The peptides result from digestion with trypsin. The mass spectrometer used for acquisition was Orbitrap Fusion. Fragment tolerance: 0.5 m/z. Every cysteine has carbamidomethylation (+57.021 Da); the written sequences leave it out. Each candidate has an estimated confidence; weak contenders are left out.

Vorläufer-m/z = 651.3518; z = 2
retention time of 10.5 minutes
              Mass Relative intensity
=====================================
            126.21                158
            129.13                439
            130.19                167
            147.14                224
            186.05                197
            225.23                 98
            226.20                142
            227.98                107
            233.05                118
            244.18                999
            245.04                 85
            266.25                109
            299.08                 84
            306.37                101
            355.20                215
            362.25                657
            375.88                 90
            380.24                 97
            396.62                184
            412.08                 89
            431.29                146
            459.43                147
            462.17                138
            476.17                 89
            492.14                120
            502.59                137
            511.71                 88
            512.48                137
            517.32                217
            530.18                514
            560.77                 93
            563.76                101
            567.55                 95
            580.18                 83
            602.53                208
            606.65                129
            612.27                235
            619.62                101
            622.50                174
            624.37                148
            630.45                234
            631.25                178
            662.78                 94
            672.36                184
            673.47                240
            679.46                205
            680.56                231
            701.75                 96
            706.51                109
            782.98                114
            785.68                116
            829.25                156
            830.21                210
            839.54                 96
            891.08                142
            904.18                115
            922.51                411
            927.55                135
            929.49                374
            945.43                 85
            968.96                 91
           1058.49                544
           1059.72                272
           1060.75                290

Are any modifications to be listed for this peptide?
No, nothing to report.

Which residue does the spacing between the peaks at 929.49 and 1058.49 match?
Observed difference: 129.00. Matching residue: glutamate (E). Residue mass: 129.04.

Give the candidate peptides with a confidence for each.
GGKHHLGLEEPK, probability 99%

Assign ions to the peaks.
147.14: y1, 244.18: y2, 672.36: y6, 922.51: y8, 380.24: b4, 517.32: b5, 630.45: b6, 929.49: b9, 1058.49: b10, 129.13: y1-H2O, 355.20: y3-H2O, 225.23: b3-H2O, 362.25: b4-H2O, 612.27: b6-H2O, 226.20: y2-H2O or b3-NH3, 530.18: y9 2+ or b10 2+

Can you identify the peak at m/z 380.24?
That's b4 at m/z 380.24, in other words the first 4 residues (GGKH), charge 1+.